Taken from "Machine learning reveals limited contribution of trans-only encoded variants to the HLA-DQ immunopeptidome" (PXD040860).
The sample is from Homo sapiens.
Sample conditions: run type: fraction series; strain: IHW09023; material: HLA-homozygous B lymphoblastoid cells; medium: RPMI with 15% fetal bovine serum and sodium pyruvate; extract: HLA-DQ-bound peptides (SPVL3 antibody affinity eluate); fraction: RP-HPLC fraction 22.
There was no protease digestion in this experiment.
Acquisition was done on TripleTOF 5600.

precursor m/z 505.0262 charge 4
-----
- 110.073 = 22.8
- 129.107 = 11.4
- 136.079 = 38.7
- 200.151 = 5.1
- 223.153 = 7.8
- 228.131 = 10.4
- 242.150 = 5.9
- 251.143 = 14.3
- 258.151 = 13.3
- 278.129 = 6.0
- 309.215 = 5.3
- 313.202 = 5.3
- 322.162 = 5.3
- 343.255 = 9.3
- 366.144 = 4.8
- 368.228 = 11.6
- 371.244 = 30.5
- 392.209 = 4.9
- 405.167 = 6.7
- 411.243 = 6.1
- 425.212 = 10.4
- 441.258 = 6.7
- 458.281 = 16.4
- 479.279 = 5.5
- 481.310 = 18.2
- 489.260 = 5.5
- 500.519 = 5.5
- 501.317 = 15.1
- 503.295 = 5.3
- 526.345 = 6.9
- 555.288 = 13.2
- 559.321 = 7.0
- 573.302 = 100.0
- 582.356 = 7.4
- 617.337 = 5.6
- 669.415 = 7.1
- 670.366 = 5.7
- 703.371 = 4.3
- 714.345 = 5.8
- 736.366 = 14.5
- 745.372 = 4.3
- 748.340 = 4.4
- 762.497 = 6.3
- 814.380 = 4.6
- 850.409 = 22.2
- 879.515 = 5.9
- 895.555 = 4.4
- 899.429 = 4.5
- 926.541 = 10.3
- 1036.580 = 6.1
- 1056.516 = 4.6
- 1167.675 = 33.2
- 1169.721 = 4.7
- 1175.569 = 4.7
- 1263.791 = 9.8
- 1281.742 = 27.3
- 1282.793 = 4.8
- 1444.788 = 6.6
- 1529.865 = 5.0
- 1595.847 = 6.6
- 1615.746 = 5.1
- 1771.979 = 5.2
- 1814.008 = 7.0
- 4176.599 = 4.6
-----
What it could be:
1. RTLSDYNIQKESTLHLV | very high
Modifications: none; Precursor mass error: +5.8 ppm; Explained intensity: 57%; Cleavages seen: 11 of 16; Precursor neutral mass: 2016.076 Da; Residues whose order the peaks leave open: R1-T2, I8-Q9, K10-E11, H15-V17
Ions assigned:
110.073,immonium H
228.131,internal NI
242.150,internal IQ
258.151,b2
343.255,a3
368.228,y3
371.244,b3
441.258,b4-17
458.281,b4
481.310,y4
500.519,prec-18^4
555.288,b5-18
573.302,b5
582.356,y5
669.415,y6
736.366,b6
850.409,b7
926.541,y8
1036.580,y9-18
1167.675,y10
1281.742,y11
1444.788,y12